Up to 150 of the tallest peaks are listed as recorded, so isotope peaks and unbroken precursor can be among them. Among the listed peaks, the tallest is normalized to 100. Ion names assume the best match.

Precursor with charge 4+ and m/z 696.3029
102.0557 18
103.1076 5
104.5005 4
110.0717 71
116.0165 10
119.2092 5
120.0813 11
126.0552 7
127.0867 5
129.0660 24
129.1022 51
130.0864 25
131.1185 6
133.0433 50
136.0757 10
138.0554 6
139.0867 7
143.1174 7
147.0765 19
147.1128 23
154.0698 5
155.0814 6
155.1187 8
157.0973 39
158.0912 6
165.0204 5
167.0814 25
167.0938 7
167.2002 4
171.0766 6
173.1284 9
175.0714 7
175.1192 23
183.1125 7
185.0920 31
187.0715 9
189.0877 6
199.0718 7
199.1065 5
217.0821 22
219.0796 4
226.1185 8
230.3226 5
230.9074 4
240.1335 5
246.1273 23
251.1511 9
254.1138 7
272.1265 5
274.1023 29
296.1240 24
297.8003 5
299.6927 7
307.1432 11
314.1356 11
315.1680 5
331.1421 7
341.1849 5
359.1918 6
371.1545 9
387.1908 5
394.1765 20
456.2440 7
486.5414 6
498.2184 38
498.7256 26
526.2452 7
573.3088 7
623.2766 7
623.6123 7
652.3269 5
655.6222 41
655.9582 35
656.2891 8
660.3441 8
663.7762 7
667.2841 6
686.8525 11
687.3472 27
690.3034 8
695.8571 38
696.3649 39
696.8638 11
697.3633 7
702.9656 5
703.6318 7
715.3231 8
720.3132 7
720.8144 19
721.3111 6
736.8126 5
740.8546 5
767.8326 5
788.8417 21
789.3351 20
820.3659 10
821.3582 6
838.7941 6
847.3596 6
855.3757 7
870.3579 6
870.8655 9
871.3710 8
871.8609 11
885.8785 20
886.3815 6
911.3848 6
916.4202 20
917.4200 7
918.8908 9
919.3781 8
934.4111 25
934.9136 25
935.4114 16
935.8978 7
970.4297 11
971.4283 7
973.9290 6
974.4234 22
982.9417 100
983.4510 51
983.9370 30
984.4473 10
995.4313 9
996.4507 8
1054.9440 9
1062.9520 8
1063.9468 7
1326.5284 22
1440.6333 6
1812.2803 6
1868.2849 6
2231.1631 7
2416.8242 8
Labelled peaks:
- imm E, 102.0557
- imm H, 110.0717
- y1-H2O, 129.1022
- y1-NH3, 130.0864
- imm C(cam), 133.0433
- a2, 147.0765
- y1, 147.1128
- b2, 175.0714
- b3-H2O, 254.1138
- b3, 272.1265
- internal SEG, 274.1023
- internal PSE-H2O, 296.1240
- y2, 307.1432
- internal PSE, 314.1356
- internal GLC(+57.02), 331.1421
- internal PSEG, 371.1545
- y3, 394.1765
- y8 2+, 498.2184
- y16 3+, 623.2766
- y16 3+ iso1, 623.6123
- y17 3+, 655.6222
- y17 3+ iso1, 655.9582
- y17 3+ iso2, 656.2891
- y11 2+, 663.7762
- y5, 667.2841
- y12 2+, 720.3132
- y13 2+, 788.8417
- y15 2+, 885.8785
- y15 2+ iso1, 886.3815
- y16 2+, 934.4111
- y16 2+ iso1, 934.9136
- y16 2+ iso2, 935.4114
- y17-H2O 2+, 973.9290
- y17-NH3 2+, 974.4234
- y17 2+, 982.9417
- y17 2+ iso1, 983.4510
- y8, 995.4313
- y18 2+, 1062.9520
- y11, 1326.5284
Match: SSPSEGLC(+57.02)PPGHHISEDGRDC(+57.02)ISC(+57.02)K, probability 99%
Modifications: carbamidomethylation on C8, carbamidomethylation on C21 and carbamidomethylation on C24 | Molecular formula: C111H176N36O42S3 | Calculated mass: 2781.1905 Da | Precursor mass error: -2.9 ppm | Cleavages seen: 14 of 24 | From protein: Tumor necrosis factor receptor superfamily member 10B (TNFRSF10B, O14763) | Organism: Homo sapiens | Observed mass: 2781.182 Da

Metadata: Source organism: Homo sapiens. The sample: material: primary fibroblasts; treatment: untreated control; extract: cytoplasmic fraction; method: LC-MS/MS data-dependent, Q Exactive, label-free. Proteins were digested with trypsin. These are HCD spectra.